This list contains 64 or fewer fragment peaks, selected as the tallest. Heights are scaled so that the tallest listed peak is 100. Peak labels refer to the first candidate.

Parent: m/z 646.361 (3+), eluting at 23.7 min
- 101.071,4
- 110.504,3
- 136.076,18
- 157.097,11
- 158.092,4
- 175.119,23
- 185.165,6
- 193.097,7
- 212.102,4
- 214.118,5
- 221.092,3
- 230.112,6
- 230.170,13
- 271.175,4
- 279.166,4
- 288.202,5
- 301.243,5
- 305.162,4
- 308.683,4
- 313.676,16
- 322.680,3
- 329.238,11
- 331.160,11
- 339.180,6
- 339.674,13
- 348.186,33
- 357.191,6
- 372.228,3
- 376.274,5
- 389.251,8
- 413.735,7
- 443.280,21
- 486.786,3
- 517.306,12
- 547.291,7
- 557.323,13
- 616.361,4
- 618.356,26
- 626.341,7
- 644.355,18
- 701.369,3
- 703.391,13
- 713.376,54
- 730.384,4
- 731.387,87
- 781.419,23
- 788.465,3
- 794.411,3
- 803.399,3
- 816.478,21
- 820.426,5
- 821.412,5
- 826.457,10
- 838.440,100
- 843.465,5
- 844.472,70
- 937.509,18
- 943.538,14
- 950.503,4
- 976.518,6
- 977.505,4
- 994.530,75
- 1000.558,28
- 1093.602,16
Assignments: 101.07: imm. Q | 136.08: imm. Y | 157.10: int(VG) | 158.09: y1-17 | 175.12: y1 | 193.10: int(GY-28) | 212.10: int(TQ-18) | 214.12: int(GVG) | 221.09: int(GY) | 230.11: int(TQ) | 230.17: tag ion | 271.18: y2-17 | 288.20: y2 | 301.24: a1 | 329.24: b1 | 331.16: int(TQT) | 372.23: y3-17 | 389.25: y3 | 443.28: b2 | 517.31: y4 | 557.32: b3 | 616.36: a4 | 618.36: y5 | 626.34: b4-18 | 644.36: b4 | 703.39: a5 | 713.38: b5-18 | 731.39: b5 | 781.42: y6 | 816.48: a6 | 820.43: y7-18 | 821.41: y7-17 | 826.46: b6-18 | 838.44: y7 | 844.47: b6 | 937.51: y8 | 943.54: b7 | 976.52: y9-18 | 977.51: y9-17 | 994.53: y9 | 1000.56: b8 | 1093.60: y10
Best candidate: [+229.1629]-VNNSSLVGVGYTQTLR
Confidence in the match: 99%
Not ruled out: none in contention
Elemental formula: C81[13C]4H142N23[15N]O27; Calculated mass: 1936.0581 Da; Matched intensity: 85%; Bond coverage: 15 of 15

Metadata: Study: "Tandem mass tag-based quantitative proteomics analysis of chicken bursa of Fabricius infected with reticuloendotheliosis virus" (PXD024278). This one is from Gallus gallus. The sample was digested using trypsin. Spectra from Q Exactive Plus, fragmentation method HCD.